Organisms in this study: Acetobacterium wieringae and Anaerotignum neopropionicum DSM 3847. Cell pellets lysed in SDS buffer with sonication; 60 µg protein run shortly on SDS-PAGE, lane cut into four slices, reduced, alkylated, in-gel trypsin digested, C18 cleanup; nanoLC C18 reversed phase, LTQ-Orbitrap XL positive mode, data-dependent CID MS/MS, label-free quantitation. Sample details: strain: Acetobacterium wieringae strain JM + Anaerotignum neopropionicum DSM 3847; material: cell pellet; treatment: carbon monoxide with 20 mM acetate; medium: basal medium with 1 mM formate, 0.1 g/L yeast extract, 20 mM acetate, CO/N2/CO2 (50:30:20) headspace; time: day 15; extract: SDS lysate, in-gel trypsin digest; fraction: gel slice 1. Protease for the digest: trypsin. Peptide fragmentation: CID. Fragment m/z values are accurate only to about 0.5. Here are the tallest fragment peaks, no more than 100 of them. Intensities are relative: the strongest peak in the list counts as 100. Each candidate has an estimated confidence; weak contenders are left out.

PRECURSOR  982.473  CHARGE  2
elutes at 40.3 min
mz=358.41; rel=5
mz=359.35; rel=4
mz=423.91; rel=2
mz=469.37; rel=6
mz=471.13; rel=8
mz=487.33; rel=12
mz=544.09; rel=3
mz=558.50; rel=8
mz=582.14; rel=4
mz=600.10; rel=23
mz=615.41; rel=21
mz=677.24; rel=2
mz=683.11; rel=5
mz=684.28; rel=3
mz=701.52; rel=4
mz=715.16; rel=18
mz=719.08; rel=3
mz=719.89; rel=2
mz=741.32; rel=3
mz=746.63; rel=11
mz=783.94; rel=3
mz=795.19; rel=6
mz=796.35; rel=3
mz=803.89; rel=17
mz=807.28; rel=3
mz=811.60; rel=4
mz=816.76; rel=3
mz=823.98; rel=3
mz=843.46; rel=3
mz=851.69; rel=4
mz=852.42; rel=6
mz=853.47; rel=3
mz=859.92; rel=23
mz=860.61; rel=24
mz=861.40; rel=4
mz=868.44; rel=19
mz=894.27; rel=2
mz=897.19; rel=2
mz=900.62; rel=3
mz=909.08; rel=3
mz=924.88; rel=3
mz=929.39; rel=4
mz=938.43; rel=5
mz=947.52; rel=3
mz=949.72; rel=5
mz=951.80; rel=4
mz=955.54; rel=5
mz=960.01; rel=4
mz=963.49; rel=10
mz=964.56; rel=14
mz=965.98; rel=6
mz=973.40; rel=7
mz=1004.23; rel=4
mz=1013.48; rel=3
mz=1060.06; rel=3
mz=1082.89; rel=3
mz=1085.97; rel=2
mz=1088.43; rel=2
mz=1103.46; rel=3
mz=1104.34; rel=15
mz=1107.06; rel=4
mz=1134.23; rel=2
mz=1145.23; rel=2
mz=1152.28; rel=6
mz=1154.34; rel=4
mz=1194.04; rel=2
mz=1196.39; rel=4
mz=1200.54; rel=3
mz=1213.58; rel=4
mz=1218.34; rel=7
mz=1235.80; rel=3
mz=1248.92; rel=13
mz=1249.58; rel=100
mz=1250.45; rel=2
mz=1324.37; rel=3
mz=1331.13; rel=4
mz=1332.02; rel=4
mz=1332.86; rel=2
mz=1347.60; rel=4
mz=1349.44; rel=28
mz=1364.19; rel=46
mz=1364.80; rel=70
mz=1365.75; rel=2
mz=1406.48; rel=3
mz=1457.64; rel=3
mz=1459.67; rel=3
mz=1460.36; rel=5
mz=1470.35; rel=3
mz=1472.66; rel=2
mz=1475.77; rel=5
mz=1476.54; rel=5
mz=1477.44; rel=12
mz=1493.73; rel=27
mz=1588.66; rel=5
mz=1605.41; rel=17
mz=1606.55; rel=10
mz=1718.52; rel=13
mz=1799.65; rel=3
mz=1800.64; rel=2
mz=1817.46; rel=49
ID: DIELEDPYENMGAQLVK (99%)
PTMs: none
Elemental formula: C85H134N20O31S
Monoisotopic mass: 1962.9245 Da
Explained intensity: 58%
Cleavages seen: 13 of 16
Species: Anaerotignum neopropionicum
Observed mass: 1962.931 Da
Order taken from the database: D1-I2, P7-E9
Peak identities: 471.13 b4 | 487.33 y4 | 582.14 b5-H2O | 600.10 b5 | 615.41 y6 | 715.16 b6 | 803.89 y14++ | 860.61 y8 | 868.44 y15++ | 1104.34 b9 | 1200.54 b10-H2O | 1218.34 b10 | 1249.58 y11 | 1250.45 y11 M+1 | 1347.60 y12-NH3 | 1349.44 b11 | 1364.80 y12 | 1365.75 y12 M+1 | 1406.48 b12 | 1476.54 y13-NH3 | 1477.44 b13 | 1493.73 y13 | 1605.41 b14 | 1718.52 b15 | 1799.65 b16-H2O | 1817.46 b16